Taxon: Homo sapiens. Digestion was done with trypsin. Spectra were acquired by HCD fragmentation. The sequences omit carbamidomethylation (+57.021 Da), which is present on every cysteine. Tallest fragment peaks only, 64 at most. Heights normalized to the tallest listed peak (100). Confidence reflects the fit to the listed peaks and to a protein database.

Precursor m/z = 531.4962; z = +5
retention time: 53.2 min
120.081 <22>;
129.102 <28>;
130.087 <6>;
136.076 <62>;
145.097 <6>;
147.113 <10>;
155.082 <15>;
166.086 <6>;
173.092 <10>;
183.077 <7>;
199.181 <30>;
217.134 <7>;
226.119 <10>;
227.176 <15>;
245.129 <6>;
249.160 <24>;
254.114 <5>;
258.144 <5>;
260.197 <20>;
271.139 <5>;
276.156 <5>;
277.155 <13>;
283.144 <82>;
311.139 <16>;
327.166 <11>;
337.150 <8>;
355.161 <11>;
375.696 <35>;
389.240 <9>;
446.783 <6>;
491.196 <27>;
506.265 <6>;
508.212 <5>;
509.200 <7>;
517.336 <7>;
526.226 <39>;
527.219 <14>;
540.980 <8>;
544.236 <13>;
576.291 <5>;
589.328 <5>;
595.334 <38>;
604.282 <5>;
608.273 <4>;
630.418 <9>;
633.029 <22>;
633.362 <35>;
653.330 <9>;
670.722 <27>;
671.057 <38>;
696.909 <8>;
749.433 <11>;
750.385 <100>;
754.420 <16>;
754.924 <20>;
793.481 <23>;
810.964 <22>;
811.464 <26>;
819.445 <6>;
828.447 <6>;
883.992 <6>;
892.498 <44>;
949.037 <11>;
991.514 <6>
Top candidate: EAATNGVLLYLDKEDKVYLKLEK at M+1
Reliability: 90%
Mods: none
Formula: C121H198N28O38
Explained intensity: 69%
From protein: Cerebellin-4 (CBLN4, Q9NTU7)
Position in protein: 159-181
Precursor neutral mass: 2652.445 Da (M+1 peak)
Interpreted peaks: 750.385 (b(14)-18^2) | 136.076 (immonium Y) | 892.498 (y(14)^2) | 526.226 (b(6)-18) | 595.334 (y(14)^3) | 671.057 (y(16)^3 13C) | 633.362 (y(15)^3 13C) | 199.181 (int LL-28) | 129.102 (y(1)-18) | 670.722 (y(16)^3) | 811.464 (y(13)^2 13C) | 249.160 (int LY-28) | 793.481 (y(6)) | 633.029 (y(15)^3) | 810.964 (y(13)^2) | 754.924 (y(12)^2 13C) | 754.420 (y(12)^2) | 227.176 (int LL) | 544.236 (b(6)) | 277.155 (int LY) | 355.161 (b(4)-18) | 949.037 (y(15)^2) | 173.092 (a(2)) | 147.113 (y(1)) | 389.240 (y(3)) | 630.418 (y(5)) | 696.909 (y(11)^2) | 540.980 (y(13)^3) | 183.077 (b(2)-18) | 517.336 (y(4)) | 506.265 (int DKVY) | 883.992 (y(14)-17^2) | 446.783 (y(7)^2) | 130.087 (y(1)-17) | 254.114 (b(3)-18) | 258.144 (y(2)-18) | 276.156 (y(2)) | 271.139 (int NGV)